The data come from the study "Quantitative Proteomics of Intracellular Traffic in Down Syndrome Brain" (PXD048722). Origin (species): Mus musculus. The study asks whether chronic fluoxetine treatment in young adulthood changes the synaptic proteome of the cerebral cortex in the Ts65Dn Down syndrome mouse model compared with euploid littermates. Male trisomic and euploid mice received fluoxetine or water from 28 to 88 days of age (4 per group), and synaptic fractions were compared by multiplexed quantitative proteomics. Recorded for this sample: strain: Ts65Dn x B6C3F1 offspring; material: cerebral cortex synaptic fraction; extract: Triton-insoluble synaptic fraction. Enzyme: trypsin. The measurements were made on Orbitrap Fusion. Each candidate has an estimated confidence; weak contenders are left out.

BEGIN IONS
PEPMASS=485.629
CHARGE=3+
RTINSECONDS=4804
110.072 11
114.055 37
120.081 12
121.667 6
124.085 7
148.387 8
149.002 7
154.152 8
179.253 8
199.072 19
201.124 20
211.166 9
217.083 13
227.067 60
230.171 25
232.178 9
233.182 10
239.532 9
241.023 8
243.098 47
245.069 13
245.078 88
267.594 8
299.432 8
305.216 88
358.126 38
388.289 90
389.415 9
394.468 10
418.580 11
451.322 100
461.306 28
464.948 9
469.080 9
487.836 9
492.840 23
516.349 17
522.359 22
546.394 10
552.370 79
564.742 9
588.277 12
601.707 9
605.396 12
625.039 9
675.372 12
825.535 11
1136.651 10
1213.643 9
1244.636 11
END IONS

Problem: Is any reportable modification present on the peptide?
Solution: Yes. Modification entry: acetylation on the N-terminus, a TMTpro tag on K5 and a TMTpro tag on K7.

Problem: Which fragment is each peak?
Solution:
  451.322 y1 +K(+304.21)
  552.370 y2 +T
  492.840 y3²⁺ +K(+304.21)
  114.055 b1 +(+42.01)-A
  243.098 b2 +E
  358.126 b3 +D
  305.216 whole tag

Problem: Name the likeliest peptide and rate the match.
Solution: (+42.01)-AEDIK(+304.21)TK(+304.21)
ID confidence: high

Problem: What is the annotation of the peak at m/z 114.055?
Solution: m/z 114.055 is b1: the first residue (A), charge 1+.

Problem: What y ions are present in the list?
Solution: y1, y2 and y3.

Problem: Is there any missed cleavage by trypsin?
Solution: 1; cleavage was missed after K5.